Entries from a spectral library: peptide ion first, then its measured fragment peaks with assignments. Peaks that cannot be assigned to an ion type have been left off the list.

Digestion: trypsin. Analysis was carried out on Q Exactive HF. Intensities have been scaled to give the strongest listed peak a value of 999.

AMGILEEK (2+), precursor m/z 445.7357
171.112 97 = internal GI
175.089 999 = a2
203.084 273 = b2
215.138 80 = internal LE-CO
243.133 278 = internal LE
258.144 321 = y2-H2O
260.105 118 = b3
276.154 476 = y2
284.196 160 = internal GIL
387.186 452 = y3-H2O
405.196 293 = y3
518.280 390 = y4
631.364 128 = y5
688.384 914 = y6
819.428 103 = y7
Posterior probability: 0.99

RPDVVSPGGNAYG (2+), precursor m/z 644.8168
239.102 639 = y2
326.144 295 = internal PGGN
369.186 198 = b3
525.770 359 = b11(2+)
567.323 602 = b5
654.357 761 = b6
865.450 313 = b9
979.501 610 = b10
1022.540 999 = a11
1050.527 877 = b11
Posterior probability: 0.99